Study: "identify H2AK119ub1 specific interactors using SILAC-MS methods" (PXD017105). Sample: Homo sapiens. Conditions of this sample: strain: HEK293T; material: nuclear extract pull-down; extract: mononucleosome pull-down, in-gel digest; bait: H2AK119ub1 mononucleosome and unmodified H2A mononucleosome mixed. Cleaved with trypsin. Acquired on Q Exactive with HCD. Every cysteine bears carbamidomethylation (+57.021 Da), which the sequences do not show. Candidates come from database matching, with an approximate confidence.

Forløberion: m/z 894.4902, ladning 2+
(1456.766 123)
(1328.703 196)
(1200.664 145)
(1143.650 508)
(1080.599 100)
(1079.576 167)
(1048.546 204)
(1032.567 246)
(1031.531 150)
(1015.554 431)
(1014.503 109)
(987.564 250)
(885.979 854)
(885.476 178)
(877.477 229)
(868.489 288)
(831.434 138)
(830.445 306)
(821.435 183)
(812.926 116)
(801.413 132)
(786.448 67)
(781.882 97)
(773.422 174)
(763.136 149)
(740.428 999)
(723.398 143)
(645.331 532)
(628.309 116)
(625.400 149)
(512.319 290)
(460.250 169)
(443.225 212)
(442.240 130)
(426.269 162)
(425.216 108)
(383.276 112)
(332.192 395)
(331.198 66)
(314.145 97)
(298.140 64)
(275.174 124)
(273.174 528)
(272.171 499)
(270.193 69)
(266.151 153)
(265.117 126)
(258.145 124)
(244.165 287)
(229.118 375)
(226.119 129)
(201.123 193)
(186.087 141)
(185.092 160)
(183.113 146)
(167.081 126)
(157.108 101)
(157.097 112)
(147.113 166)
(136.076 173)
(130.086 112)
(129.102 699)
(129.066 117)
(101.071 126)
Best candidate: RILELDQFKGQQGQK
Estimated confidence: very high, 99%
Elemental formula: C78H130N24O24
Calculated monoisotopic mass: 1786.9690 Da
Precursor mass error: -1.8 ppm
Explained intensity: 64%
Bonds covered: 13 of 14
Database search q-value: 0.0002
Source protein: X-ray repair cross-complementing protein 6 (XRCC6, P12956)
Interpreted peaks:
(1456.766 123) <?>
(1328.703 196) <?>
(1200.664 145) <b10>
(1143.650 508) <b9>
(1080.599 100) <?>
(1079.576 167) <?>
(1048.546 204) <y9>
(1032.567 246) <?>
(1031.531 150) <y9-17>
(1015.554 431) <b8>
(1014.503 109) <?>
(987.564 250) <a8>
(885.979 854) <precursor-17^2>
(885.476 178) <precursor-18^2>
(877.477 229) <?>
(868.489 288) <b7>
(831.434 138) <?>
(830.445 306) <?>
(821.435 183) <b14^2>
(812.926 116) <b14-17^2>
(801.413 132) <?>
(786.448 67) <?>
(781.882 97) <?>
(773.422 174) <y7>
(763.136 149) <?>
(740.428 999) <b6>
(723.398 143) <b6-17>
(645.331 532) <y6>
(628.309 116) <y6-17>
(625.400 149) <b5>
(512.319 290) <b4>
(460.250 169) <y4>
(443.225 212) <y4-17>
(442.240 130) <y4-18>
(426.269 162) <?>
(425.216 108) <?>
(383.276 112) <b3>
(332.192 395) <y3>
(331.198 66) <?>
(314.145 97) <int GQQ>
(298.140 64) <?>
(275.174 124) <y2>
(273.174 528) <?>
(272.171 499) <?>
(270.193 69) <b2>
(266.151 153) <?>
(265.117 126) <?>
(258.145 124) <y2-17>
(244.165 287) <?>
(229.118 375) <int LD>
(226.119 129) <?>
(201.123 193) <int LD-28>
(186.087 141) <int GQ>
(185.092 160) <?>
(183.113 146) <?>
(167.081 126) <?>
(157.108 101) <?>
(157.097 112) <?>
(147.113 166) <y1>
(136.076 173) <?>
(130.086 112) <y1-17>
(129.102 699) <y1-18>
(129.066 117) <?>
(101.071 126) <imm Q>